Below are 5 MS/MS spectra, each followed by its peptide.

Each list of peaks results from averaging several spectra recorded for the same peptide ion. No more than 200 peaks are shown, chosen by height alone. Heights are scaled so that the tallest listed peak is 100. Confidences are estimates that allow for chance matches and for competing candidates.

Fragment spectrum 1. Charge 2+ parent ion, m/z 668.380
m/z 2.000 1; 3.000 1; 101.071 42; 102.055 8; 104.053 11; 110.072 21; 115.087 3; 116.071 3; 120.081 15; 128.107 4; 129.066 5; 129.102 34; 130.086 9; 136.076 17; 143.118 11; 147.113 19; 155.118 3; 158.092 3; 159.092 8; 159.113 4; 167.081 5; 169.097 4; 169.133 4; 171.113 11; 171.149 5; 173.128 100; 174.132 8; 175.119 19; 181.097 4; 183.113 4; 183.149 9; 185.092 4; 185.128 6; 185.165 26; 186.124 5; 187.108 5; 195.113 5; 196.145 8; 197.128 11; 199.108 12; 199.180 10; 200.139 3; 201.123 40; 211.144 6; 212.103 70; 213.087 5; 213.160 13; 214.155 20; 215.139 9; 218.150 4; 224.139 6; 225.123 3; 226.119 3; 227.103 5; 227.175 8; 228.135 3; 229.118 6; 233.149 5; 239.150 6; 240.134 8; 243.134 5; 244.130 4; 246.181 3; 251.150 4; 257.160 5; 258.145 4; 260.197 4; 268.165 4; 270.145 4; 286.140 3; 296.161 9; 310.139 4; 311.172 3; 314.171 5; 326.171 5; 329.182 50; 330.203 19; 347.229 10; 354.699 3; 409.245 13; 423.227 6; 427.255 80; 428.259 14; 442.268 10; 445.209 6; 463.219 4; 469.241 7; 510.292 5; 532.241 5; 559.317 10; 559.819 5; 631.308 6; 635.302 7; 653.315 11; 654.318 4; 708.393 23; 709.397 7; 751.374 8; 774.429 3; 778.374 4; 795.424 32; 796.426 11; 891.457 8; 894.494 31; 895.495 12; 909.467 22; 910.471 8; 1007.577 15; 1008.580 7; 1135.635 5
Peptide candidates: {"SIQIVSPTYTVK": "99%"}
Modifications: none | Formula: C61H102N14O19 | From protein: Putative lipopolysaccharide heptosyltransferase 4 (waaU, P27242) | Residues: 326-337
Peak labels: 101.07 immonium Q, 129.10 y1-H2O+, 130.09 y1-NH3+, 136.08 immonium Y, 147.11 y1+, 173.13 a2+, 174.13 a2+ isotope, 183.11 b2-H2O+, 201.12 b2+, 246.18 y2+, 286.14 int(SPT), 311.17 b3-H2O+, 329.18 b3+, 330.20 y3-NH3+, 347.23 y3+, 354.70 y6++, 442.27 b4+, 463.22 int(PTYT), 510.29 y4+, 559.32 y10-H2O++, 559.82 y10-H2O++ isotope, 708.39 y6+, 709.40 y6+ isotope, 795.42 y7+, 796.43 y7+ isotope, 894.49 y8+, 895.50 y8+ isotope, 1007.58 y9+, 1008.58 y9+ isotope, 1135.64 y10+

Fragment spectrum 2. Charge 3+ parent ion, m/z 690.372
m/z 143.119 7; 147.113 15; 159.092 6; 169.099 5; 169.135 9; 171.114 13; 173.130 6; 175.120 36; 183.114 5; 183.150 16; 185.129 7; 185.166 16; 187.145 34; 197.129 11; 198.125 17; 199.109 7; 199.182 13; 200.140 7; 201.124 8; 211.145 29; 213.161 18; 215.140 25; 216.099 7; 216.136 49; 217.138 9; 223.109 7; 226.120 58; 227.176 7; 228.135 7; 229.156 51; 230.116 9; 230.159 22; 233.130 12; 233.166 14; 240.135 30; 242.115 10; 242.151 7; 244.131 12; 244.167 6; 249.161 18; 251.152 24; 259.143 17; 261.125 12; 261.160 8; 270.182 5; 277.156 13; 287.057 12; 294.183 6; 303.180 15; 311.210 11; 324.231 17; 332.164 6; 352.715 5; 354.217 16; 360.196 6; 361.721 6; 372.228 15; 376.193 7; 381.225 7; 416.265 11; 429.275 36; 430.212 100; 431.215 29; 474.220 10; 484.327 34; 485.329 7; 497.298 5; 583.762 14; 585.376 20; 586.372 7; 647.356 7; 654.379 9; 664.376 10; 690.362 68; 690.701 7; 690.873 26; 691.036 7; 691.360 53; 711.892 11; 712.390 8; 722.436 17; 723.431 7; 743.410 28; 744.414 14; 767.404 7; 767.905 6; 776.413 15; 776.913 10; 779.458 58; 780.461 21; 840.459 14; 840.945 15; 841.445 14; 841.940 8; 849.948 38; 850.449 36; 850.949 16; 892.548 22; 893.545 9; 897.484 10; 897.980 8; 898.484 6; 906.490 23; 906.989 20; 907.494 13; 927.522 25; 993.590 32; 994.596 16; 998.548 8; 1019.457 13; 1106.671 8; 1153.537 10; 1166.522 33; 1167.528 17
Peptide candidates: {"(ac)-SKIFEDNSLTIGHTPLVR": "98%"}
Modifications: acetylation on the N-terminus | Formula: C92H149N25O29 | From protein: Cysteine synthase A (cysK, P0ABK5) | Residues: 2-19
Peak labels: 175.12 y1+, 240.14 b2-H2O+, 352.72 y6-H2O++, 361.72 y6++, 381.23 y7-H2O++, 484.33 y4+, 485.33 y4+ isotope, 497.30 y9++, 585.38 y5+, 586.37 y5+ isotope, 647.36 y17+++, 654.38 y12++, 711.89 y13++, 712.39 y13++ isotope, 722.44 y6+, 723.43 y6+ isotope, 767.40 y14-H2O++, 767.91 y14-H2O++ isotope, 776.41 y14++, 776.91 y14++ isotope, 779.46 y7+, 780.46 y7+ isotope, 840.95 y15-H2O++, 841.45 y15-H2O++ isotope, 841.94 y15-H2O++ 2nd isotope, 849.95 y15++, 850.45 y15++ isotope, 850.95 y15++ 2nd isotope, 892.55 y8+, 893.55 y8+ isotope, 897.48 y16-H2O++, 897.98 y16-H2O++ isotope, 898.48 y16-H2O++ 2nd isotope, 906.49 y16++, 906.99 y16++ isotope, 907.49 y16++ 2nd isotope, 993.59 y9+, 994.60 y9+ isotope, 1106.67 y10+

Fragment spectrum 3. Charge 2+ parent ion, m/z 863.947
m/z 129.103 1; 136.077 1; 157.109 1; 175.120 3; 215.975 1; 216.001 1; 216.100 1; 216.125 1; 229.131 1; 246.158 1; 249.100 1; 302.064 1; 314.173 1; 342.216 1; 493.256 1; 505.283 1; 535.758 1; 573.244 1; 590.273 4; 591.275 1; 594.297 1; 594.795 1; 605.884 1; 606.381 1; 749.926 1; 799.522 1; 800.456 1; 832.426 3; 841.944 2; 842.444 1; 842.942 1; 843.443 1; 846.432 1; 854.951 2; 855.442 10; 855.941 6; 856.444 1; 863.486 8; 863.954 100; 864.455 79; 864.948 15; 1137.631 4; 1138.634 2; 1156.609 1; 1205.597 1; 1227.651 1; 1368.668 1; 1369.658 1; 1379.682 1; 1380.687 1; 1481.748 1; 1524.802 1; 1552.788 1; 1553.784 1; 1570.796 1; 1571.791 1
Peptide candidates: {"RGFGGDTLNTSVYIAR": "90%"}
Modifications: none | Formula: C75H119N23O24 | From protein: 2-dehydro-3-deoxygluconokinase (kdgK, P37647) | Residues: 24-39
Peak labels: 136.08 immonium Y, 157.11 y1-H2O+, 175.12 y1+, 216.10 int(NT), 229.13 y2-NH3+, 246.16 y2+, 342.22 y3-NH3+, 505.28 y4-NH3+, 573.24 b6-NH3+, 590.27 b6+, 591.28 b6+ isotope, 594.30 b12-H2O++, 594.80 b12-H2O++ isotope, 854.95 parent-H2O++, 855.44 parent-NH3++, 855.94 parent-NH3++ isotope, 856.44 parent-NH3++ 2nd isotope, 863.95 parent++, 864.46 parent++ isotope, 864.95 parent++ 2nd isotope, 1137.63 y10+, 1138.63 y10+ isotope, 1205.60 b12+, 1368.67 b13+, 1369.66 b13+ isotope, 1481.75 b14+, 1524.80 a15+, 1552.79 b15+, 1553.78 b15+ isotope, 1570.80 y15+, 1571.79 y15+ isotope

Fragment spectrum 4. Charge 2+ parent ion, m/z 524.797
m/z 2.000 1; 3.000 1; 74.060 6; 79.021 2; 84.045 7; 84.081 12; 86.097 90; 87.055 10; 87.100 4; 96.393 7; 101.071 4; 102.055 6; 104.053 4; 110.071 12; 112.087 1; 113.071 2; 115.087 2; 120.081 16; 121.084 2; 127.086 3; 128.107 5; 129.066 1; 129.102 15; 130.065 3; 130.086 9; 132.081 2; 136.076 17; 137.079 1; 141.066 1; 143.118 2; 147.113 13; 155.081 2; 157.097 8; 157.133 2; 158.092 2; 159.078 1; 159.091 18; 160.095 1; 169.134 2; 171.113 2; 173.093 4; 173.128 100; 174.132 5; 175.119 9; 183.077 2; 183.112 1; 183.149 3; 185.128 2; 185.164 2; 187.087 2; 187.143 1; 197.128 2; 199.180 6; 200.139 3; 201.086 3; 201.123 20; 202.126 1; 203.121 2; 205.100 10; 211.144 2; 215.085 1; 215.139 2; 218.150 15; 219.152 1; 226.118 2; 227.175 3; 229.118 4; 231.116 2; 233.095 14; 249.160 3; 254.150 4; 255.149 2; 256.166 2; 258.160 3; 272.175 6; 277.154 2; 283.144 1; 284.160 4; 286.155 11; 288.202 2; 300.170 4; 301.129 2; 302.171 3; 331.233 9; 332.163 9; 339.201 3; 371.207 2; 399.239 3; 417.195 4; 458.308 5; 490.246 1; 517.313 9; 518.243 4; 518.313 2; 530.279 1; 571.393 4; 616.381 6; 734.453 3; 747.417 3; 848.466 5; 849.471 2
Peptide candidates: {"SLTMVWLAK": "99%"}
Modifications: none | Formula: C49H81N11O12S
Peak labels: 74.06 immonium T, 84.08 immonium K-NH3, 86.10 immonium L/I, 87.10 immonium L/I isotope, 104.05 immonium M, 129.10 y1-H2O+, 130.09 y1-NH3+, 147.11 y1+, 157.13 int(LA-CO), 159.09 immonium W, 160.10 immonium W isotope, 173.13 a2+, 174.13 a2+ isotope, 183.11 b2-H2O+, 185.13 int(LA), 187.14 int(LT-CO), 197.13 int(LT-H2O), 200.14 y2-H2O+, 201.12 b2+, 202.13 b2+ isotope, 203.12 int(MV-CO), 205.10 int(TM-CO), 215.09 int(TM-H2O), 215.14 int(LT), 218.15 y2+, 219.15 y2+ isotope, 231.12 int(MV), 233.10 int(TM), 258.16 int(VW-CO), 272.18 int(WL-CO), 284.16 b3-H2O+, 286.16 int(VW), 300.17 int(WL), 302.17 b3+, 331.23 y3+, 332.16 int(TMV), 371.21 int(WLA), 399.24 int(VWL), 417.20 int(MVW), 517.31 y4+, 518.24 int(TMVW), 518.31 y4+ isotope, 530.28 int(MVWL), 616.38 y5+, 747.42 y6+, 848.47 y7+, 849.47 y7+ isotope

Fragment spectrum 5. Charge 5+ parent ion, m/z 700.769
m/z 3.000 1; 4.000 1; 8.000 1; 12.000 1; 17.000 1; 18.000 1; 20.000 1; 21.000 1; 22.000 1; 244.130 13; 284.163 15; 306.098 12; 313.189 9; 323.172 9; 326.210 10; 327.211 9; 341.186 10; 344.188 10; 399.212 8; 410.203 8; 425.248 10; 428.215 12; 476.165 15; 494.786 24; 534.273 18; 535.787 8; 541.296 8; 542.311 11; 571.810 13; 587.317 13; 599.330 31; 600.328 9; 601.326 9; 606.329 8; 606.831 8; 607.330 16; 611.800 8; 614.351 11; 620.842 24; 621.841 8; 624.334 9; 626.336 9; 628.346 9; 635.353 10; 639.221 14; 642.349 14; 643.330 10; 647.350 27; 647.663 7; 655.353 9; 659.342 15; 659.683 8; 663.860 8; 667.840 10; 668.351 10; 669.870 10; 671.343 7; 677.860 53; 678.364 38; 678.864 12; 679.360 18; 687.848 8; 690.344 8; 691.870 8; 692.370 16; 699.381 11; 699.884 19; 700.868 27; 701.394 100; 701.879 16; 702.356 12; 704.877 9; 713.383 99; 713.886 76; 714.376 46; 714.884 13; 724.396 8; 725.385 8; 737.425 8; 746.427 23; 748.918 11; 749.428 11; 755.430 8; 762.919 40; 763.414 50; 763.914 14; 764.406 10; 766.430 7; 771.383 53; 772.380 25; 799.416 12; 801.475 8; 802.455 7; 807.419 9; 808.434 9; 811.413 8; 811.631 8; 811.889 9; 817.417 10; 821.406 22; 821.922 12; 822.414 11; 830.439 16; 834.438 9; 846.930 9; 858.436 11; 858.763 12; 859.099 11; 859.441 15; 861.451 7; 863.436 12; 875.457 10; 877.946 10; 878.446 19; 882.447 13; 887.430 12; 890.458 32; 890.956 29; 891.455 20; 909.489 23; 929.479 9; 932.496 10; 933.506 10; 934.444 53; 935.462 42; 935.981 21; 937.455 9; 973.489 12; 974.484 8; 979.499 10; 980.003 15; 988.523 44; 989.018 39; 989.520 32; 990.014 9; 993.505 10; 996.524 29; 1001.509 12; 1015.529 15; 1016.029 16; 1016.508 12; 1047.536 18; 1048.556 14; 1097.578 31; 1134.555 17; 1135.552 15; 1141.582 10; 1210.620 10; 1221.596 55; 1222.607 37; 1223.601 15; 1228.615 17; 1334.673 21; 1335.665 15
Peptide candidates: {"SKLDTFIQHAVNAVPVSGTSLISSLYGDSLSHR": "99%"}
Modifications: none | Formula: C154H247N43O50 | From protein: Transcriptional repressor PaaX (paaX, P76086) | Residues: 2-34
Peak labels: 244.13 int(VSG), 284.16 int(PVS), 341.19 int(PVSG), 399.21 y3+, 535.79 b9++, 541.30 b15+++, 599.33 y5+, 600.33 y5+ isotope, 620.84 b11++, 659.34 y19+++, 659.68 y19+++ isotope, 667.84 y12++, 668.35 y12++ isotope, 677.86 b12++, 678.36 b12++ isotope, 678.86 b12++ 2nd isotope, 679.36 b12++ 3rd isotope, 692.37 b6+, 704.88 b13-NH3++, 713.38 b13++, 713.89 b13++ isotope, 714.38 y6+, 724.40 y13++, 762.92 b14++, 763.41 b14++ isotope, 763.91 b14++ 2nd isotope, 764.41 b14++ 3rd isotope, 771.38 y7+, 772.38 y7+ isotope, 802.46 b15-H2O++, 846.93 y16++, 890.46 y17++, 890.96 y17++ isotope, 891.46 y17++ 2nd isotope, 929.48 b27+++, 933.51 b8+, 934.44 y8+, 935.46 y8+ isotope, 979.50 y19-H2O++, 980.00 y19-NH3++, 988.52 y19++, 989.02 y19++ isotope, 989.52 y19++ 2nd isotope, 990.01 y19++ 3rd isotope, 1047.54 y9+, 1048.56 y9+ isotope, 1134.56 y10+, 1135.55 y10+ isotope, 1141.58 b10+, 1221.60 y11+, 1222.61 y11+ isotope, 1223.60 y11+ 2nd isotope, 1334.67 y12+, 1335.67 y12+ isotope

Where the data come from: This one is from Escherichia coli. Fragmentation used: HCD.